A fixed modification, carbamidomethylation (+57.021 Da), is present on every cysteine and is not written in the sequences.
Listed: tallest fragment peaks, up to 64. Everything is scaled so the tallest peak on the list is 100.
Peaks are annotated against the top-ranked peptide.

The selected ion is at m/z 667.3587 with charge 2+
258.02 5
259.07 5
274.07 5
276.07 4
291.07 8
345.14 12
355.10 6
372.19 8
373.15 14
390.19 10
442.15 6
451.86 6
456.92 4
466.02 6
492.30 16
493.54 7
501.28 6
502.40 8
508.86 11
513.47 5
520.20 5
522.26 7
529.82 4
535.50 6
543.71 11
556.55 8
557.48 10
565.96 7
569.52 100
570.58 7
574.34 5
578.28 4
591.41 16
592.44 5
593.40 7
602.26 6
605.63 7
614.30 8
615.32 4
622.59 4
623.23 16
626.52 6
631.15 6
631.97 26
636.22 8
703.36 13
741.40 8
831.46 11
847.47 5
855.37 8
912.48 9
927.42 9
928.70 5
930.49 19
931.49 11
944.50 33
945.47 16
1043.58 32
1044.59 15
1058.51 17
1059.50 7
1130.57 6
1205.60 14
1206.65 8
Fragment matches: 259.07 b2-17, 274.07 y3-17, 276.07 b2, 291.07 y3, 372.19 b3-18, 373.15 b3-17, 390.19 b3, 529.82 y10^2+, 574.34 b5, 614.30 y6-17, 615.32 y6-17 13C, 703.36 b6, 831.46 b7, 847.47 y8, 912.48 b8-18, 927.42 y9-17, 930.49 b8, 931.49 b8 13C, 944.50 y9, 945.47 y9 13C, 1043.58 b9, 1044.59 b9 13C, 1058.51 y10, 1059.50 y10 13C, 1130.57 b10, 1205.60 y11, 1206.65 y11 13C
Assignment: KFNPSEKVISNA
ID confidence: very strong, 99%
Modified residues: none | Mass error: -0.7 ppm | Precursor neutral mass: 1332.703 Da | Cleavage: one end was not made by the enzyme | Residues the ladder does not order: N11-A12

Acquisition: Species: Schizosaccharomyces pombe OY26. Recorded for this sample: strain: oy26; material: whole cell lysate; extract: in-gel digest with GluC. Enzymatic digestion was performed using Glu-C. Tandem mass spectra were obtained on LTQ Orbitrap Elite by means of CID fragmentation. MS2 resolution: low (0.5 m/z tolerance).